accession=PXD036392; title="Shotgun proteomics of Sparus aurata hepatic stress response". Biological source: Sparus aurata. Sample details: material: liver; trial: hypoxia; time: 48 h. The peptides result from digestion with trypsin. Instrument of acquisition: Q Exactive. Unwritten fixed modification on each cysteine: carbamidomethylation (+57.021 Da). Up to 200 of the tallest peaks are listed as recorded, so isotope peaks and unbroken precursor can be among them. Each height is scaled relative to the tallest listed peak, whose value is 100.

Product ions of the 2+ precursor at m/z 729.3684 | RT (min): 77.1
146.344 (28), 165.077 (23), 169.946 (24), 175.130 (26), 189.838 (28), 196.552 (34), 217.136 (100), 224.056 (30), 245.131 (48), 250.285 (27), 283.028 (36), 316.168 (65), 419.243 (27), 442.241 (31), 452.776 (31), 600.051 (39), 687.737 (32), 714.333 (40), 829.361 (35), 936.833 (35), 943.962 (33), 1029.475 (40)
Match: MIALSIDSVEDHK
Reliability: 90%
Formula: C62H104N16O22S
Calculated monoisotopic mass: 1456.7232 Da
Precursor mass error: -0.6 ppm
Matched intensity: 40%
Protein match: Peroxiredoxin-6 (prdx6, A0A671V7L5)
Order not shown by the fragments: M1-I2, S5-I6, S8-K13
Labelled peaks: 217.136 (a2); 316.168 (b3); 245.131 (b2); 714.333 (y6); 1029.475 (y9); 829.361 (y7)